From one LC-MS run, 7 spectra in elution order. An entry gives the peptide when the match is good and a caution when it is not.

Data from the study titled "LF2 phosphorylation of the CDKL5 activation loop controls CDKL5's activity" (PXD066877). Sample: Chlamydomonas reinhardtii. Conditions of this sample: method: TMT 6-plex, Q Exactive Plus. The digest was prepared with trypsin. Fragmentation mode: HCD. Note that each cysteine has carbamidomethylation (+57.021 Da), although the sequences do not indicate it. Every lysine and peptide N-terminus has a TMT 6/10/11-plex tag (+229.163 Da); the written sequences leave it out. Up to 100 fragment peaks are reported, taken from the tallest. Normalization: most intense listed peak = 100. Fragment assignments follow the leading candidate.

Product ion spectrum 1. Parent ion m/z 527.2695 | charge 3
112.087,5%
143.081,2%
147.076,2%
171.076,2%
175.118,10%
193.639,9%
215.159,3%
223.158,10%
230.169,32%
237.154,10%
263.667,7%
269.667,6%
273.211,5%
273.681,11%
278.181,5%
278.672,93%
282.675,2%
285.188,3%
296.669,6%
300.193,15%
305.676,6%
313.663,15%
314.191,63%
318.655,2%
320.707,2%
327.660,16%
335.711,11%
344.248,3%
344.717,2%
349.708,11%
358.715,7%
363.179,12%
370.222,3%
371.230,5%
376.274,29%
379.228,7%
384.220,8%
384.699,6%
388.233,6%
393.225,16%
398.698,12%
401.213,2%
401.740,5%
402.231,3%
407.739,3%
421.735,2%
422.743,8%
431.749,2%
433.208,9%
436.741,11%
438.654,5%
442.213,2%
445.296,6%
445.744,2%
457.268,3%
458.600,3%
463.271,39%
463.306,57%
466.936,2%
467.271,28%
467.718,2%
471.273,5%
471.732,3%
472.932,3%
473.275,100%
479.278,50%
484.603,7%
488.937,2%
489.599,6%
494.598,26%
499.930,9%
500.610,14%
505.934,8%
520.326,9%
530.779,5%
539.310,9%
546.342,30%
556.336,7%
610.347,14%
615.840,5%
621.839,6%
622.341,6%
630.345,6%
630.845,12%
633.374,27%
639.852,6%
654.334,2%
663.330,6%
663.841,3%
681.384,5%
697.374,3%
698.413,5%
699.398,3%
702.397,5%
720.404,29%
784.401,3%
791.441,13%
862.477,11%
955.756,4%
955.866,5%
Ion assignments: y1 = 376.274, y2 = 463.306, y3 = 610.347, y3^2+ = 305.676, y4 = 697.374, y5 = 784.401, b1^2+ = 193.639, b2^2+ = 237.154, b3^2+ = 327.660, b4^2+ = 363.179, b5^2+ = 398.698, b6^2+ = 442.213, y2-H2O = 445.296, y3-CH4SO = 546.342, y3-H2O^2+ = 296.669, y4-CH4SO = 633.374, y5-CH4SO = 720.404, y6-CH4SO = 791.441, y7-CH4SO = 862.477, b3-H3PO4 = 556.336, b3-H3PO4^2+ = 278.672, b3-H2O^2+ = 318.655, b4-H3PO4^2+ = 314.191, b5-H3PO4 = 698.413, b5-H3PO4^2+ = 349.708, b6-H3PO4^2+ = 393.225, b6-H2O^2+ = 433.208, b7-H3PO4^2+ = 436.741, precursor-CH4SO^3+ = 505.934, imm(R-NH3) = 112.087, cleaved tag = 230.169
Interpretation: RST[+79.9663]AASSM[+15.9949]SK (prob. 95%)

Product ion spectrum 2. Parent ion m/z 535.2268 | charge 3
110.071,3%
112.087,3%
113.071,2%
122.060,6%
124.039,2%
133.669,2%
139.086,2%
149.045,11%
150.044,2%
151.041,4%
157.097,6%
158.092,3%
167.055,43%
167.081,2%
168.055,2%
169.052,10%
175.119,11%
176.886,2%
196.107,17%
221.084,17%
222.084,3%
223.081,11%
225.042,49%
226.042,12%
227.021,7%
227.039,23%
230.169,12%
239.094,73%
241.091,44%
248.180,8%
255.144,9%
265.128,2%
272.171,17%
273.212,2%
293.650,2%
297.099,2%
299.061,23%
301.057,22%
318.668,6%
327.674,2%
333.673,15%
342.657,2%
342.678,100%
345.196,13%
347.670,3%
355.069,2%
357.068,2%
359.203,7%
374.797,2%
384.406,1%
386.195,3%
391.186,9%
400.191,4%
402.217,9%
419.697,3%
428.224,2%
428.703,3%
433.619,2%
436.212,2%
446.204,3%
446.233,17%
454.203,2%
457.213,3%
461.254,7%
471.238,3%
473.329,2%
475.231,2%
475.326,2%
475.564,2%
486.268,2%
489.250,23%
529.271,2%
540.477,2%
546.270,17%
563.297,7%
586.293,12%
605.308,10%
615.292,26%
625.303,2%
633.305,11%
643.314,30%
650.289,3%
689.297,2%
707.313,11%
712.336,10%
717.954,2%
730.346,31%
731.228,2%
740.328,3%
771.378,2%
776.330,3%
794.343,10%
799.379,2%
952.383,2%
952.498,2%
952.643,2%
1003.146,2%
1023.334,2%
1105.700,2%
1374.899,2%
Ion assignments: y1 = 175.119, y2 = 272.171, y3 = 359.203, y4 = 446.233, y6 = 650.289, y7 = 707.313, y8 = 794.343, y9^2+ = 446.204, b1 = 345.196, b2 = 402.217, b3 = 489.250, b4 = 546.270, y1-NH3 = 158.092, y2-NH3 = 255.144, y4-H2O = 428.224, y5-CH4SO = 529.271, y6-CH4SO = 586.293, y7-CH4SO = 643.314, y7-H2O = 689.297, y8-CH4SO = 730.346, y8-H2O = 776.330, b3-H2O = 471.238, b5-H3PO4 = 615.292, b7-H3PO4 = 799.379, a3 = 461.254, imm(R-NH3) = 112.087, cleaved tag = 230.169
Interpretation: DGSGS[+79.9663]PSGGM[+15.9949]SSPR (prob. 95%) or DGSGSPS[+79.9663]GGM[+15.9949]SSPR (prob. 5%)

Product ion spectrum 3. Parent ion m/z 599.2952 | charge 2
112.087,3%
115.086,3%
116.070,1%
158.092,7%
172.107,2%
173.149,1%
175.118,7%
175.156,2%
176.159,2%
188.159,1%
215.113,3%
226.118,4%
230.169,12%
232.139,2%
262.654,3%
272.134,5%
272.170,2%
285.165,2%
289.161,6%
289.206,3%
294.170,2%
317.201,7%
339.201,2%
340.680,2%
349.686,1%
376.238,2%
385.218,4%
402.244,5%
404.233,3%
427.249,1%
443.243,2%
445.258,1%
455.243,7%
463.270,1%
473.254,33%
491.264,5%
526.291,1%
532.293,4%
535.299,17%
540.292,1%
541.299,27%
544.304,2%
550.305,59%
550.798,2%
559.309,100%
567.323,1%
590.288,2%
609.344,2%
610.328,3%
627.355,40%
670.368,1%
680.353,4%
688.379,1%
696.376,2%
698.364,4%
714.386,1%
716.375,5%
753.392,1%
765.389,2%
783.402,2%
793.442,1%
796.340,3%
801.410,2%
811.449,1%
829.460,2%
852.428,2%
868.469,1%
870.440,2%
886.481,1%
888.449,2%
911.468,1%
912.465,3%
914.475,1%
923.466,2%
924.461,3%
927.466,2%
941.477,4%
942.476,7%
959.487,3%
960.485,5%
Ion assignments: y1 = 175.118, y2 = 232.139, y3 = 289.161, y4 = 402.244, y6 = 627.355, b1 = 317.201, b2 = 404.233, b5 = 796.340, y1-NH3 = 158.092, y2-NH3 = 215.113, y3-NH3 = 272.134, y4-NH3 = 385.218, y6-NH3 = 610.328, y7-H3PO4 = 696.376, y8-H3PO4 = 783.402, b3-H3PO4 = 473.254, b5-H3PO4 = 698.364, b6-H3PO4 = 811.449, b7-H3PO4 = 868.469, a1 = 289.206, a2 = 376.238, precursor-H3PO4^2+ = 550.305, precursor-H2O^2+ = 590.288, int PQ = 226.118, int PQL = 339.201, imm(R-NH3) = 112.087, cleaved tag = 230.169
Interpretation: SSS[+79.9663]PQLGGR (prob. 95%)

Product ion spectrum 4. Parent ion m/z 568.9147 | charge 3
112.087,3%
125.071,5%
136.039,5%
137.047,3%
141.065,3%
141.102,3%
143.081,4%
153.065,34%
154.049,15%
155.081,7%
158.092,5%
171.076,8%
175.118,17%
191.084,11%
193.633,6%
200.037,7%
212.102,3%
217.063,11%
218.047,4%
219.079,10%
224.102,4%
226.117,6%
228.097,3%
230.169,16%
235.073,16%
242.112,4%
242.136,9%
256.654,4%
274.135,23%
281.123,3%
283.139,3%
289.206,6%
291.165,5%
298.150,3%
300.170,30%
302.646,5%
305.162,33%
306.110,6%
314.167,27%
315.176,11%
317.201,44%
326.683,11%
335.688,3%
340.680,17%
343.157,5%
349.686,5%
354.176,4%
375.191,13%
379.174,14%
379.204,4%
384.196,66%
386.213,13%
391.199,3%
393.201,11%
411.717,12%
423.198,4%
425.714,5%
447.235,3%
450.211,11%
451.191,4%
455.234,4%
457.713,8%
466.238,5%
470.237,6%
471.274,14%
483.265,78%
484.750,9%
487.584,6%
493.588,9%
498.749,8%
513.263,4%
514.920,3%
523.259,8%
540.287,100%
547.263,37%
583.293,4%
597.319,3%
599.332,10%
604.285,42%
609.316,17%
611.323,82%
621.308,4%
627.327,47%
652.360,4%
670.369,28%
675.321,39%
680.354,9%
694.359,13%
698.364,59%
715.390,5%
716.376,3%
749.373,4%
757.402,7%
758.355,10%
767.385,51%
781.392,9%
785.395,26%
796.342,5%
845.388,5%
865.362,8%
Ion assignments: y1 = 175.118, y3 = 379.174, y4 = 450.211, y5 = 547.263, y5^2+ = 274.135, y6 = 604.285, y6^2+ = 302.646, y7 = 675.321, b1 = 317.201, b3 = 471.274, b6 = 796.342, y1-NH3 = 158.092, y2-NH3^2+ = 153.065, y3-CH4SO = 315.176, y4-CH4SO = 386.213, y5-CH4SO = 483.265, y5-CH4SO^2+ = 242.136, y6-CH4SO = 540.287, y7-CH4SO = 611.323, y8-CH4SO = 758.355, y9-CH4SO = 845.388, b5-H3PO4 = 627.327, b6-H3PO4 = 698.364, b7-H3PO4 = 785.395, b7-H2O = 865.362, a1 = 289.206, int AGP = 226.117, int GPAG = 283.139, int ASM[+15.9949] = 306.110, imm(R-NH3) = 112.087, cleaved tag = 230.169
Interpretation: SPGS[+79.9663]SASM[+15.9949]AGPAGM[+15.9949]R (prob. 75%) or SPGSS[+79.9663]ASM[+15.9949]AGPAGM[+15.9949]R (prob. 20%)

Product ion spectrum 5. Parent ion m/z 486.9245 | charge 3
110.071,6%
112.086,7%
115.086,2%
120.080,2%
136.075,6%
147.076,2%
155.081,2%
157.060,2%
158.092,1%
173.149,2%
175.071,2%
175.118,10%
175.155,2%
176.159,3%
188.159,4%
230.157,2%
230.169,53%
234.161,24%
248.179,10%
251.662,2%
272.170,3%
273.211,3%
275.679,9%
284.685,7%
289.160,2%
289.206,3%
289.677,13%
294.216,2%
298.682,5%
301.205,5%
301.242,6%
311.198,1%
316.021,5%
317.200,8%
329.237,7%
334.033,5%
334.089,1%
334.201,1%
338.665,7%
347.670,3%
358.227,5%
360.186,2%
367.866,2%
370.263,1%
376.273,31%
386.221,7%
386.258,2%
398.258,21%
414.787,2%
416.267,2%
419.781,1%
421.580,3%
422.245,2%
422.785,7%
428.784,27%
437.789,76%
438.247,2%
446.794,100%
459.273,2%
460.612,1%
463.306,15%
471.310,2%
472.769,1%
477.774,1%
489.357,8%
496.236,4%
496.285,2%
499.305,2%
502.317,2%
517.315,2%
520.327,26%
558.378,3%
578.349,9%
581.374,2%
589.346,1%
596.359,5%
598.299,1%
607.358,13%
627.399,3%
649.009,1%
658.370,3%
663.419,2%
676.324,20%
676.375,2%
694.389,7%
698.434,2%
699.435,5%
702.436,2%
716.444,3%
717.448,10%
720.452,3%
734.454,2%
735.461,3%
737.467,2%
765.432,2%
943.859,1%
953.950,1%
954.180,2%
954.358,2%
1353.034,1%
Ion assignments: y1 = 376.273, y2 = 463.306, y3 = 520.327, y4 = 607.358, y5 = 694.389, y6 = 765.432, b1 = 329.237, b2 = 496.236, y3-H2O = 502.317, y3-H2O^2+ = 251.662, y4-H2O = 589.346, y5-H2O = 676.375, b2-H3PO4 = 398.258, b4-H3PO4 = 596.359, b4-H2O = 676.324, a1 = 301.242, cleaved tag = 230.169
Interpretation: VS[+79.9663]PTASSGSK (prob. 99%)

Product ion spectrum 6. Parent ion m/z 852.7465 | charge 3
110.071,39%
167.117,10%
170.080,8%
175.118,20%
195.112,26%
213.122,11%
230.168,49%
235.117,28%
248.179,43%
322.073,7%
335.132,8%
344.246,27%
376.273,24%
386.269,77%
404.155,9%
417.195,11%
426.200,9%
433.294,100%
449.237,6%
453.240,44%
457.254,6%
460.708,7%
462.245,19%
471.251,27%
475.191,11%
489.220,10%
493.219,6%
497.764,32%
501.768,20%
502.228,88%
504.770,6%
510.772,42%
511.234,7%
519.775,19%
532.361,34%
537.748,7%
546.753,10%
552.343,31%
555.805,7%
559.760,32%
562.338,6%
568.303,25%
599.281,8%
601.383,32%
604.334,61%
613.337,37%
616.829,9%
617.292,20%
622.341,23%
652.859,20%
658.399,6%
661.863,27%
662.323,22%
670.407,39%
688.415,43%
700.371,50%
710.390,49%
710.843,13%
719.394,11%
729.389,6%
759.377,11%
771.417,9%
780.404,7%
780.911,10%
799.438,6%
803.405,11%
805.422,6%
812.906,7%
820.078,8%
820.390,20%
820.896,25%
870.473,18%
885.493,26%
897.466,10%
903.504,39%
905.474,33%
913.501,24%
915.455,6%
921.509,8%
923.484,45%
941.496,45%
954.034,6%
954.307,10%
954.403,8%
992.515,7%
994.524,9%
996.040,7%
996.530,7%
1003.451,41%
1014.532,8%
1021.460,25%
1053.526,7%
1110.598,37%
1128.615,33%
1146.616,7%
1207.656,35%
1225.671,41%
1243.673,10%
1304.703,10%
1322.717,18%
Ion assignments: y1 = 376.273, y2 = 433.294, y3 = 532.361, y10^2+ = 662.323, y12^2+ = 759.377, b1 = 386.269, b10^2+ = 617.292, y4-H3PO4 = 601.383, y5-H3PO4 = 688.415, y7-H3PO4 = 903.504, y9-H3PO4 = 1128.615, y10-H3PO4 = 1225.671, y10-H3PO4^2+ = 613.337, y11-H3PO4 = 1322.717, y11-H3PO4^2+ = 661.863, y12-H3PO4^2+ = 710.390, b3-H2O = 552.343, b8-H3PO4 = 941.496, b8-H2O = 1021.460, b8-H3PO4^2+ = 471.251, b8-H2O^2+ = 511.234, b9-H3PO4^2+ = 519.775, b9-H2O^2+ = 559.760, b10-H3PO4^2+ = 568.303, b11-H3PO4^2+ = 616.829, b13-H3PO4^2+ = 729.389, precursor-H3PO4^3+ = 820.078, cleaved tag = 230.168
Interpretation: RPSGSGST[+79.9663]PPPPQSQSS[+79.9663]VGK (prob. 30%) or RPS[+79.9663]GSGSTPPPPQSQSS[+79.9663]VGK (prob. 25%) or RPSGS[+79.9663]GSTPPPPQSQSS[+79.9663]VGK (prob. 25%) or RPSGSGS[+79.9663]TPPPPQSQSS[+79.9663]VGK (prob. 10%)

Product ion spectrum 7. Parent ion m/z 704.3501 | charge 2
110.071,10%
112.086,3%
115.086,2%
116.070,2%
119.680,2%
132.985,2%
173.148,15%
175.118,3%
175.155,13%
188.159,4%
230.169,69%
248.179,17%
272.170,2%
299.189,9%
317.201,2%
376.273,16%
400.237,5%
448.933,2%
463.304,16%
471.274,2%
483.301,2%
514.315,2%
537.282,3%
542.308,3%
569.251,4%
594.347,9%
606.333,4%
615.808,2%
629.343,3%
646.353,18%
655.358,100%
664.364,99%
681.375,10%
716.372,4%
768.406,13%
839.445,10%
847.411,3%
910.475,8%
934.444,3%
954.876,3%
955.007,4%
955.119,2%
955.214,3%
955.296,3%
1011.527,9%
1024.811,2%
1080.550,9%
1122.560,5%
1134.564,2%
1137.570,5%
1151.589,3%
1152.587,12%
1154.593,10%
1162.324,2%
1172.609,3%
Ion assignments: y1 = 376.273, y2 = 463.304, y3 = 594.347, y4 = 681.375, y5 = 768.406, y6 = 839.445, y7 = 910.475, y8 = 1011.527, b3 = 569.251, b2-H3PO4 = 400.237, b3-H3PO4 = 471.274, b4-H3PO4 = 542.308, b5-H3PO4 = 629.343, b6-H3PO4 = 716.372, b7-H3PO4 = 847.411, b8-H3PO4 = 934.444, precursor-H3PO4^2+ = 655.358, cleaved tag = 230.169
Interpretation: S[+79.9663]TAASSMSK (prob. 90%) or ST[+79.9663]AASSMSK (prob. 10%)